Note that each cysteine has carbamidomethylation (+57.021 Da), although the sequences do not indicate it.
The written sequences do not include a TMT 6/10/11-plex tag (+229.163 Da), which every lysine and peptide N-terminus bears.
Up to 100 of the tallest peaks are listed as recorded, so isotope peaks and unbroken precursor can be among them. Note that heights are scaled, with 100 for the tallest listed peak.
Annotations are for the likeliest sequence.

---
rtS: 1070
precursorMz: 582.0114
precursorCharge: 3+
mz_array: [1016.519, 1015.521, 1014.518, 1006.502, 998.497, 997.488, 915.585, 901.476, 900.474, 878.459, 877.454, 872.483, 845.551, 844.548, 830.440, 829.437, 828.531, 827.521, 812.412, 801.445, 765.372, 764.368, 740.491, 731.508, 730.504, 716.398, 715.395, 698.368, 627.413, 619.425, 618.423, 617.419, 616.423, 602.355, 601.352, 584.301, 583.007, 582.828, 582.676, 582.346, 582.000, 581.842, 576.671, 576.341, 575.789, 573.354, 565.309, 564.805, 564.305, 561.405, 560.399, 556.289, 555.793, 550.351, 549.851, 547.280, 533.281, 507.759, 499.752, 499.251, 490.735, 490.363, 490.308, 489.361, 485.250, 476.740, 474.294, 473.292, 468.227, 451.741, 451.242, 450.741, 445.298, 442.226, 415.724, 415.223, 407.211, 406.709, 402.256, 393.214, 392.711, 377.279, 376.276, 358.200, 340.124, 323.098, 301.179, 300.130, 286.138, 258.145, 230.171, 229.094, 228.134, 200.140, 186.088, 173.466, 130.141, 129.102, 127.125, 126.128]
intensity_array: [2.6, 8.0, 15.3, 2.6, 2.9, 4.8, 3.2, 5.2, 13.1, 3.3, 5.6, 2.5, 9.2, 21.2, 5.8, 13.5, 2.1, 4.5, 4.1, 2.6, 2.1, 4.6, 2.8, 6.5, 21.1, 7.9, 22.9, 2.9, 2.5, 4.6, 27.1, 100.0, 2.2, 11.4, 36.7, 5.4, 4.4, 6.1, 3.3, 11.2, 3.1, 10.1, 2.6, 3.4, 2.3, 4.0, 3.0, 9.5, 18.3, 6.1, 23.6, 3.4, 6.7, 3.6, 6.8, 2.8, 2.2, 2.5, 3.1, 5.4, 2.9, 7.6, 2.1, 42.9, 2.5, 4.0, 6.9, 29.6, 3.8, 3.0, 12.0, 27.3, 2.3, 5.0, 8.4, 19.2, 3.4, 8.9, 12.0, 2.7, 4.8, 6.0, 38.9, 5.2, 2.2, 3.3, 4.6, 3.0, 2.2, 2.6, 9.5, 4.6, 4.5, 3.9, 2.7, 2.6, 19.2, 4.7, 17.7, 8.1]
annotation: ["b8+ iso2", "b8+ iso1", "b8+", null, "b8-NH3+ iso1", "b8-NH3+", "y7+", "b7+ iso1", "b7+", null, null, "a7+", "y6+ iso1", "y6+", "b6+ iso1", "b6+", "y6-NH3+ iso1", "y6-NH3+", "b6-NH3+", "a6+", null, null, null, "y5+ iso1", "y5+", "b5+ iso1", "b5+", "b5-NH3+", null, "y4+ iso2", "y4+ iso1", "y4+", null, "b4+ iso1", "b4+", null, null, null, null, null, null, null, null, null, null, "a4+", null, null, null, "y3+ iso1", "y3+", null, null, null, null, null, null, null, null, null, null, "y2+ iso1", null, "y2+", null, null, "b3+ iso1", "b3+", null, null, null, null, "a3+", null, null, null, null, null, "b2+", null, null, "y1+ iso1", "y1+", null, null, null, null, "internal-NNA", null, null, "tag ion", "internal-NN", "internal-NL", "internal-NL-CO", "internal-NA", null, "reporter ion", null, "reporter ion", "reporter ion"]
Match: TAAQNNANLGALK
Confidence in the match: 99%
Runners-up: none
PTMs: only the fixed ones; Elemental formula: C69[13C]8H132N20[15N]2O23; Monoisotopic mass: 1743.0045 Da; Explained intensity: 69%; Cleavages seen: 11 of 12; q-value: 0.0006; Observed mass: 1743.012 Da; Cleavage: one end was not made by the enzyme; Residues the ladder does not order: T1-A2

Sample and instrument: organism=Chlamydomonas reinhardtii. Recorded for this sample: material: extracellular vesicles from culture medium. Proteins were proteolysed with trypsin. MS instrument: Orbitrap Fusion | fragmentation: HCD.